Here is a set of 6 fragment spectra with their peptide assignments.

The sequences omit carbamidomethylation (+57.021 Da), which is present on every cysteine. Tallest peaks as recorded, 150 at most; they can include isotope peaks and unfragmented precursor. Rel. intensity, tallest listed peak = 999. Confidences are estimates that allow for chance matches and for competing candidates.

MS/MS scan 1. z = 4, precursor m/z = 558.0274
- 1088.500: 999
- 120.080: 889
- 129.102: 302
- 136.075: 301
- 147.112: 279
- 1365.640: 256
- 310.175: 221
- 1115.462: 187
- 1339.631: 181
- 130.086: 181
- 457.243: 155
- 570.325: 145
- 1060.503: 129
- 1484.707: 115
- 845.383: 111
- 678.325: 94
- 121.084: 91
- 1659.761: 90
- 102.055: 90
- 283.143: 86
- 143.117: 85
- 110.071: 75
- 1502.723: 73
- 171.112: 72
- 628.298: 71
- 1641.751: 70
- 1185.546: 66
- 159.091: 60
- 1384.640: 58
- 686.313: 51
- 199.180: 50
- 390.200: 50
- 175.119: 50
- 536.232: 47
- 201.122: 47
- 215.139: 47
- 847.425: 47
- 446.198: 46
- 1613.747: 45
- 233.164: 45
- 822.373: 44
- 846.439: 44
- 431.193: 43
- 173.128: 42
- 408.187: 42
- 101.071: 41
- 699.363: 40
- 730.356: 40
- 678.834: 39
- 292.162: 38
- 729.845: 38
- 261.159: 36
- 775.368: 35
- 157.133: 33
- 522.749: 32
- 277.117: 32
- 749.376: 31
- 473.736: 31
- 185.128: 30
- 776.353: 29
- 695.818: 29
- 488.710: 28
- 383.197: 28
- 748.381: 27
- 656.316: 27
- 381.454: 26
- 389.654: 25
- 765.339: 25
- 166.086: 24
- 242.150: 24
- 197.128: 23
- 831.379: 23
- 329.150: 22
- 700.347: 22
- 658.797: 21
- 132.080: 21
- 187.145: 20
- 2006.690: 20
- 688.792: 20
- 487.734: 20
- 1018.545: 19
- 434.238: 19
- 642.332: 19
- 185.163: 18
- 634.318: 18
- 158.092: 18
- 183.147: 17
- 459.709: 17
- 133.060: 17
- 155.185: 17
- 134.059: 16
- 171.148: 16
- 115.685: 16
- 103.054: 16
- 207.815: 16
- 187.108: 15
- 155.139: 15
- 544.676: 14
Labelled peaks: 101.071 is imm. Q, 102.055 is imm. E, 120.080 is imm. F, 121.084 is imm. F 13C, 129.102 is y1-H2O, 130.086 is y1-NH3, 136.075 is imm. Y, 143.117 is a2, 147.112 is y1, 171.112 is b2, 233.164 is int LF-CO, 242.150 is int LQ, 261.159 is int LF, 277.117 is int FE, 292.162 is y2-H2O, 310.175 is y2, 390.200 is int FEL, 457.243 is y3, 570.325 is y4, 699.363 is y5, 846.439 is y6, 1060.503 is a10, 1088.500 is b10, 1185.546 is b11, 1365.640 is b13-H2O, 1641.751 is b15-H2O, 1659.761 is b15
Rank 1: LGLQEGQPLNPPTFELFYK plus a calcium ion in place of two protons (+37.947 Da), site not determined, probability 90%

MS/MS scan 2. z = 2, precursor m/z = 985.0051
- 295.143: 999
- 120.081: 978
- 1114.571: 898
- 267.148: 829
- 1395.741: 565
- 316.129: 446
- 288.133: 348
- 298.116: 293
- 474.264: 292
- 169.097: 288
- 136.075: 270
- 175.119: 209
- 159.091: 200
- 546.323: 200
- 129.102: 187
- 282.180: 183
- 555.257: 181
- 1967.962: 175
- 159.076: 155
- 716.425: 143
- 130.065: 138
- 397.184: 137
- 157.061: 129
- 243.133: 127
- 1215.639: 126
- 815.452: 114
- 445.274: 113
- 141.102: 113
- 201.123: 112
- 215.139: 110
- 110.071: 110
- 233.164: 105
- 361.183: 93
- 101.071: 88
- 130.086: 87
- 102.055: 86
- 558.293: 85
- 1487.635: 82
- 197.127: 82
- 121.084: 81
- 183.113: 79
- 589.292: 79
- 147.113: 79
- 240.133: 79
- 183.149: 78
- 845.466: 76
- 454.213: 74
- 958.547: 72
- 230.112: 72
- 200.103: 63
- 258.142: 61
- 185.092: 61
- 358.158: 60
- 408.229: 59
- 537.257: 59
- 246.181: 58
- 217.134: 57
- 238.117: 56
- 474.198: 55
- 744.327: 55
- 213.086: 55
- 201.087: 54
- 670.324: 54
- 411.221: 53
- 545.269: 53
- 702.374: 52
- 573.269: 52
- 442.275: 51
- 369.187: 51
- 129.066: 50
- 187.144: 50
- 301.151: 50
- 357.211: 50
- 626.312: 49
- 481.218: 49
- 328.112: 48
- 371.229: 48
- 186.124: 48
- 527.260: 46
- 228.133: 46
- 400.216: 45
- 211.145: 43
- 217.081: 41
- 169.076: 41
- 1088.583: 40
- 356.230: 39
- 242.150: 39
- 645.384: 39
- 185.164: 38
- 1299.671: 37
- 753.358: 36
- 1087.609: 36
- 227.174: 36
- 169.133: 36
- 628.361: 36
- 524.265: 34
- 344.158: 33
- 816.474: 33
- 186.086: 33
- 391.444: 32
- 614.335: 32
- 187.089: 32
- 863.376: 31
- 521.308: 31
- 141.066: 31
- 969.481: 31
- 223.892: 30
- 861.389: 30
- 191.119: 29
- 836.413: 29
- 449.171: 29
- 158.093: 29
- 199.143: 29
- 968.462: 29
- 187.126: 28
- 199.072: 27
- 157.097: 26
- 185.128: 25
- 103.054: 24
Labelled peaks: 102.055 is a1, 158.093 is y1-NH3, 159.091 is imm. W, 175.119 is y1, 240.133 is int VGT-H2O, 258.142 is int VGT, 282.180 is int PAL, 288.133 is a2, 298.116 is b2-H2O, 316.129 is b2, 344.158 is y3-NH3, 361.183 is y3, 397.184 is b3-H2O, 454.213 is b4-H2O, 474.264 is y4, 545.269 is a5, 555.257 is b5-H2O, 573.269 is b5, 589.292 is y5, 614.335 is y11++, 670.324 is b6, 702.374 is y6, 815.452 is y7, 836.413 is b8-H2O, 1114.571 is y10, 1395.741 is y13
Rank 1: EWVGTPALPSDIIDIGER as its M+1 isotope, probability 99%
Calculated monoisotopic mass: 1967.0000 Da
Bonds covered: 11 of 17

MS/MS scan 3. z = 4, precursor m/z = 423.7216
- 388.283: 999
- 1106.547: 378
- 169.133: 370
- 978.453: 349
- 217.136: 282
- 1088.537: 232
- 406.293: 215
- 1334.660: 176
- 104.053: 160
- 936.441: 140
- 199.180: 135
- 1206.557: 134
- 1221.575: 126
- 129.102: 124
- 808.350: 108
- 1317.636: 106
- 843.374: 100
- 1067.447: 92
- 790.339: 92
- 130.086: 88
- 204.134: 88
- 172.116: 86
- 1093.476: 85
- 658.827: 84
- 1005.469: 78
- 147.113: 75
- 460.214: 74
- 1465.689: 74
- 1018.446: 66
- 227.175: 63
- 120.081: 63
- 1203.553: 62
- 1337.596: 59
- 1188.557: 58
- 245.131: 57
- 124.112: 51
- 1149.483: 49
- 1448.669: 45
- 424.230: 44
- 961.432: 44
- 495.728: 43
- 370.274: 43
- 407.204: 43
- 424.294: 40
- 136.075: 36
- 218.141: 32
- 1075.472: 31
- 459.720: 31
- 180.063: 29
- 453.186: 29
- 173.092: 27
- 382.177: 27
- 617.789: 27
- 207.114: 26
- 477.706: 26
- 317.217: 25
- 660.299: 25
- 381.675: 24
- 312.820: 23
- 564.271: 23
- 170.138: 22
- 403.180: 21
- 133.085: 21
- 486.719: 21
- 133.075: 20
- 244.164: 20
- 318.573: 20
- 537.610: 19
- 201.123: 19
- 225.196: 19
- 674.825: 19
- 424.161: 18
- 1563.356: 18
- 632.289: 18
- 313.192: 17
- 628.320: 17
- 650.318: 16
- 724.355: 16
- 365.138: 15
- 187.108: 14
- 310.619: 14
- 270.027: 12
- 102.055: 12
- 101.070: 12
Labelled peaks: 101.070 is imm. Q, 104.053 is imm. M, 129.102 is y1-H2O, 130.086 is y1-NH3, 147.113 is y1, 187.108 is y2-NH3, 199.180 is a2, 204.134 is y2, 227.175 is b2, 317.217 is y3, 459.720 is y8-H2O++, 460.214 is y8-NH3++, 658.827 is y12-H2O++, 724.355 is y13-H2O++, 936.441 is y8, 1088.537 is y10-H2O, 1106.547 is y10, 1203.553 is y11-H2O, 1221.575 is y11, 1317.636 is y12-NH3, 1334.660 is y12, 1448.669 is y13-NH3, 1465.689 is y13
Rank 1: ILMLDGLPNLQELGK with a calcium ion in place of two protons (+37.947 Da); the site is not settled, probability 90%

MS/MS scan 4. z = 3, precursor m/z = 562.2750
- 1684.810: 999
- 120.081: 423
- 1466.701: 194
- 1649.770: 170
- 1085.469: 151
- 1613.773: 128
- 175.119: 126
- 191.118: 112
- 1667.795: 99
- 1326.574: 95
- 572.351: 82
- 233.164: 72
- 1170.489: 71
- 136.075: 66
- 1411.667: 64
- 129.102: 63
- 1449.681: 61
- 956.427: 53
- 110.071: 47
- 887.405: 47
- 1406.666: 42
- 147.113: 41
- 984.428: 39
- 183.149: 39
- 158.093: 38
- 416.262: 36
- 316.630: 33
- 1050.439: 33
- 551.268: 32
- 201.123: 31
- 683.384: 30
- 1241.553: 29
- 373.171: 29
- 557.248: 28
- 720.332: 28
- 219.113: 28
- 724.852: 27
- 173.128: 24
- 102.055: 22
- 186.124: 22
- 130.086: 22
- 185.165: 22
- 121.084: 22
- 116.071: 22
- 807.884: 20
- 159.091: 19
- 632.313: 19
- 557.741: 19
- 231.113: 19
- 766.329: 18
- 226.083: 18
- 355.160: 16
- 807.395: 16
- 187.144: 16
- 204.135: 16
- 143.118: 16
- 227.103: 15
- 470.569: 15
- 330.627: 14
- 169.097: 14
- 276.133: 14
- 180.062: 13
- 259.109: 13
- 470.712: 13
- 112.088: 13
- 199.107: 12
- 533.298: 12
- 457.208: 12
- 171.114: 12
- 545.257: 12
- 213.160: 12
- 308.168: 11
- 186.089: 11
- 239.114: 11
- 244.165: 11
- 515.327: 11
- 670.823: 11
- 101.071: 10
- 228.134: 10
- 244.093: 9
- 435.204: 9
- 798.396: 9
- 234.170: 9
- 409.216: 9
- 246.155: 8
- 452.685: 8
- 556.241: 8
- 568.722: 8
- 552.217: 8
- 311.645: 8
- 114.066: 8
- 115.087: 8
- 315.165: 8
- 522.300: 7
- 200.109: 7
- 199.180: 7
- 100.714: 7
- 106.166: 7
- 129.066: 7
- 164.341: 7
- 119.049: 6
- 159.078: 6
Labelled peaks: 101.071 is imm. Q, 112.088 is imm. R-NH3, 120.081 is imm. F, 121.084 is imm. F 13C, 158.093 is y1-NH3, 175.119 is y1, 191.118 is a2, 219.113 is b2, 246.155 is y2, 276.133 is b3, 416.262 is y4, 470.569 is y13+++, 515.327 is y5, 572.351 is y6, 724.852 is y14-H2O++, 807.395 is y15++, 1170.489 is b11, 1326.574 is b13, 1449.681 is y14-NH3, 1466.701 is y14, 1613.773 is y15, 1684.810 is prec
Rank 1: AFGFAQIPNEGVGLAR with a calcium ion in place of two protons (+37.947 Da); the site is not settled, probability 90%

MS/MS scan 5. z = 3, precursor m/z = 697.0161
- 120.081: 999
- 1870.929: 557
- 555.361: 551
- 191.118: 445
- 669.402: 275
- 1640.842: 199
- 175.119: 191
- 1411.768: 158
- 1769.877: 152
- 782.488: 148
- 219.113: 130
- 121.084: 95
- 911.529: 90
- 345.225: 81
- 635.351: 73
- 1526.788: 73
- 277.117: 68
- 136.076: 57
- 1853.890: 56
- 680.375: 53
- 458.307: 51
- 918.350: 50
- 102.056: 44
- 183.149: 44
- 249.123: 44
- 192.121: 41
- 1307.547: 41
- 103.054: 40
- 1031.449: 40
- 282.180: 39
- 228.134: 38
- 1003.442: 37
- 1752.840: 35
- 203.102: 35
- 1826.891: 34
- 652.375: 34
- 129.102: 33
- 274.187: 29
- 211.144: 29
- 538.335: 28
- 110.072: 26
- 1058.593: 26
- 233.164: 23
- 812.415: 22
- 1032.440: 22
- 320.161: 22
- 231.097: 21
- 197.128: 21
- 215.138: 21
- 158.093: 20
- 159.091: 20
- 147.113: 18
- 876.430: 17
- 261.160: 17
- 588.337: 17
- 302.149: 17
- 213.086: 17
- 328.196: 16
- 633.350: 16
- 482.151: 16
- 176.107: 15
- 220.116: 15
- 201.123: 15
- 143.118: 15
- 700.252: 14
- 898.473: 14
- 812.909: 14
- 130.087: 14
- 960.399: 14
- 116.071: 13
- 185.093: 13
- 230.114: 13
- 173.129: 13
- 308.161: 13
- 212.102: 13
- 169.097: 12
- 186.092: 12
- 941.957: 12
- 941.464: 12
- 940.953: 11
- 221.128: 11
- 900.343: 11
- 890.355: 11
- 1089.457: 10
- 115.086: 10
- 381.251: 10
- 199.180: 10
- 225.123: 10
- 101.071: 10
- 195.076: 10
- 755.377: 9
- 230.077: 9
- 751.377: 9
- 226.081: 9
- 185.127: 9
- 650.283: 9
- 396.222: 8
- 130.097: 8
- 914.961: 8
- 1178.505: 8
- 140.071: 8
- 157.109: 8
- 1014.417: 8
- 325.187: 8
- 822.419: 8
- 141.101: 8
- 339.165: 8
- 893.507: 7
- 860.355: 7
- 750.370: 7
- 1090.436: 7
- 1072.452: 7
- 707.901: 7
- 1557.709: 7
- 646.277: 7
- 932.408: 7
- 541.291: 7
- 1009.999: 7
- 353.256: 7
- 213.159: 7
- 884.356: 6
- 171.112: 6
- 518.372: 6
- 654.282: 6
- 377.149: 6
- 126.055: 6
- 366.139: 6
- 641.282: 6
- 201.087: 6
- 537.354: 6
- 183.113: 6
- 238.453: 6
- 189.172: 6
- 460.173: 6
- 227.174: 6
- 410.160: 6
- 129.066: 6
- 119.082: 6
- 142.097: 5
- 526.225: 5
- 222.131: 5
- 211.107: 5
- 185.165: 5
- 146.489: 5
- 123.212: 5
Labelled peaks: 102.056 is imm. E, 120.081 is imm. F, 121.084 is imm. F 13C, 143.118 is int AV-CO, 157.109 is y1-H2O, 158.093 is y1-NH3, 171.112 is int AV, 175.119 is y1, 183.149 is int PL-CO, 185.127 is int AL, 191.118 is a2, 192.121 is a2 13C, 203.102 is int TE-CO, 211.144 is int PL, 212.102 is int NP, 213.086 is int TE-H2O, 219.113 is b2, 220.116 is b2 13C, 221.128 is int FT-CO, 228.134 is int IN, 231.097 is int TE, 233.164 is int LF-CO, 249.123 is int FT, 261.160 is int LF, 274.187 is y2, 277.117 is int FE, 282.180 is int PLA, 302.149 is b3-H2O, 320.161 is b3, 325.187 is int INP, 328.196 is y3-NH3, 345.225 is y3, 381.251 is int PLAV, 396.222 is int NPLA, 458.307 is y4, 482.151 is int TEND[+21.9819], 538.335 is y5-NH3, 555.361 is y5, 652.375 is y6-NH3, 669.402 is y6, 700.252 is b6, 782.488 is y7, 812.415 is y14-NH3++, 876.430 is y15-H2O++, 900.343 is b8-H2O, 911.529 is y8, 918.350 is b8, 1003.442 is a9, 1014.417 is b9-NH3, 1031.449 is b9, 1058.593 is y9, 1178.505 is b10, 1307.547 is b11, 1526.788 is y13, 1640.842 is y14, 1752.840 is y15-NH3, 1769.877 is y15, 1853.890 is y16-NH3, 1870.929 is y16
Rank 1: AFTENDFALFEINPLAVR with a sodium ion in place of a proton (+21.982 Da) (unlocalised), probability 90%

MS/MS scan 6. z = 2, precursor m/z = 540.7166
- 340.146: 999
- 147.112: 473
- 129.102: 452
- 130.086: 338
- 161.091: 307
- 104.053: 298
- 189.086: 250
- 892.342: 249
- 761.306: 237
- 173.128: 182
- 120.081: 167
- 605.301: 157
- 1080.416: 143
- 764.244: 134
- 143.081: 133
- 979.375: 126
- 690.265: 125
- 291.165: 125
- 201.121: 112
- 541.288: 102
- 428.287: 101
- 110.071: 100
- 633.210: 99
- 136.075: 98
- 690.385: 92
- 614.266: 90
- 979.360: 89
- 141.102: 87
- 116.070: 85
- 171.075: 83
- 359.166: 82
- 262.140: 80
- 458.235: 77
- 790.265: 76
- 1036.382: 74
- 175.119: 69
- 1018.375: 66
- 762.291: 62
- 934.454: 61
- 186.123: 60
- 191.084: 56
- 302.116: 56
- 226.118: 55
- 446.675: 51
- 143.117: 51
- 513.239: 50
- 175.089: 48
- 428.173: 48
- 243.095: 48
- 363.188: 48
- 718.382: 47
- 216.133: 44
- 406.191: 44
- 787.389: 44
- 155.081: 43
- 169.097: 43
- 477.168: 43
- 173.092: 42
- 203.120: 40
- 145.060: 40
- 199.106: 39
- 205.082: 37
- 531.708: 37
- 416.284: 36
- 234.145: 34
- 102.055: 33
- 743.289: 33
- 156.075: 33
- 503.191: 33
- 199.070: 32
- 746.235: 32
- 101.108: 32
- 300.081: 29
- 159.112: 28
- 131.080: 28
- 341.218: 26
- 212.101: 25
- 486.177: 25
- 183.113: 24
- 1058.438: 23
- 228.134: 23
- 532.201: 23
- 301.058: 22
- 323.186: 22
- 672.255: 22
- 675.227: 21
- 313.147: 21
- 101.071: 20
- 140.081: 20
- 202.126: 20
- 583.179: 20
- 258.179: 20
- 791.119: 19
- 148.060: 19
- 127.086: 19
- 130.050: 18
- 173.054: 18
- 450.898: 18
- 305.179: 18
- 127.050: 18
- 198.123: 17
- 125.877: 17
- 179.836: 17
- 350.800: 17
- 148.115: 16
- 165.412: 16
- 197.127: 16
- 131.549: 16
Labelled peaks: 101.108 is imm. K, 104.053 is imm. M, 120.081 is imm. F, 129.102 is y1-H2O, 130.086 is y1-NH3, 147.112 is y1, 148.115 is y1 13C, 161.091 is a2, 171.075 is b2-H2O, 189.086 is b2, 216.133 is y2-H2O, 234.145 is y2, 291.165 is y3, 302.116 is b3-H2O, 428.173 is y4, 446.675 is y8++, 531.708 is prec-H2O++, 532.201 is prec-NH3++, 672.255 is y6-H2O, 690.265 is y6, 743.289 is y7-H2O, 761.306 is y7, 790.265 is b7, 892.342 is y8, 979.375 is y9, 1080.416 is prec
Rank 1: TSMAFDDGSK + a sodium ion in place of a proton (+21.982 Da) (site open), probability 90%

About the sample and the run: Protease: trypsin. Mass spectrometer used: Q Exactive. Fragment peaks have been charge-reduced to 1+ wherever their charge could be determined.